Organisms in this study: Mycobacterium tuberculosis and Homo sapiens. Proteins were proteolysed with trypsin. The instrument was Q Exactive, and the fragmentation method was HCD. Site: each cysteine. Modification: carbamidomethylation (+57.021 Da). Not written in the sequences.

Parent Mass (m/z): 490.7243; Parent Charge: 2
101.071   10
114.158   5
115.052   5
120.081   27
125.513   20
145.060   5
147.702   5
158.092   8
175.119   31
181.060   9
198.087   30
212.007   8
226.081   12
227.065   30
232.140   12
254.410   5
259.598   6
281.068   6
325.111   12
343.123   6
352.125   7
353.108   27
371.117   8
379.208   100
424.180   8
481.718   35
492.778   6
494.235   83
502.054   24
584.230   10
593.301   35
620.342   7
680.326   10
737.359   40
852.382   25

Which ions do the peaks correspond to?
a1: 101.071
imm F: 120.081
GS internal: 145.060
y1-NH3: 158.092
y1: 175.119
b2-H2O: 226.081
b2-NH3: 227.065
y2: 232.140
b4-NH3: 371.117
y3: 379.208
precursor-H2O^2+: 481.718
y4: 494.235
b6-H2O: 584.230
y5: 593.301
y7: 737.359
y8: 852.382

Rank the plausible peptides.
QDGSVDFGR
Probability correct: 0.99

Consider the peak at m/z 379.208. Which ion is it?
The identity of the m/z 379.208 peak is y3: the last 3 residues (FGR), charge 1+.

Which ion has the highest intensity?
m/z 379.208: y3, the last 3 residues (FGR), charge 1+.

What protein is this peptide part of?
Fibrinogen beta chain (FGB, P02675, Homo sapiens), residues 286 to 294.